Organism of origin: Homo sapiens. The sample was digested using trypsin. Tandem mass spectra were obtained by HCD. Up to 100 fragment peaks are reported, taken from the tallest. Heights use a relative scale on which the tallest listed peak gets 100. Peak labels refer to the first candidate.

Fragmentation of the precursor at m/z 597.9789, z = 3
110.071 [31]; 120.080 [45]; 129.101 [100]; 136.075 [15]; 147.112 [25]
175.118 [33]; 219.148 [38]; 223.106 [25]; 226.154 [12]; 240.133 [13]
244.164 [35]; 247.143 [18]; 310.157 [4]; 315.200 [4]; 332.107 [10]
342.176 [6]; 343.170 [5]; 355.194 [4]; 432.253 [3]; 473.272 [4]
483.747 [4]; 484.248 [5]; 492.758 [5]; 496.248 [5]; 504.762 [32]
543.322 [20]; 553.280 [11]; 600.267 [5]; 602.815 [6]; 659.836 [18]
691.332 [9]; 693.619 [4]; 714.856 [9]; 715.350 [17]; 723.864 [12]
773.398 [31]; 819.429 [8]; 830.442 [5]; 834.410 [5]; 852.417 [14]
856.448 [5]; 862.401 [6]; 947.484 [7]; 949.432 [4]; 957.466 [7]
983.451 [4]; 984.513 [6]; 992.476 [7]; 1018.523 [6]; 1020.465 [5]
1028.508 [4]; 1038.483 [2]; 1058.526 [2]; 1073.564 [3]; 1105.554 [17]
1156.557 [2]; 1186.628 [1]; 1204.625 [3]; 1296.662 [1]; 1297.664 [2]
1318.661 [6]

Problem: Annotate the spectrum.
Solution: {"y1": 175.12, "y6": 691.33, "y7": 819.43, "y8": 947.48, "y9": 1018.52, "y10": 1105.55, "y10²⁺": 553.28, "y11": 1204.63, "y11²⁺": 602.82, "y12": 1318.66, "y12²⁺": 659.84, "y13²⁺": 723.86, "y14²⁺": 773.40, "b2": 247.14, "y13-H2O²⁺": 714.86, "y13-NH3²⁺": 715.35, "a2": 219.15, "internal-VQN": 342.18, "F immonium": 120.08}

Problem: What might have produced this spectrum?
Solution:
1. FVVQNVSAQKDGEKSR, very strong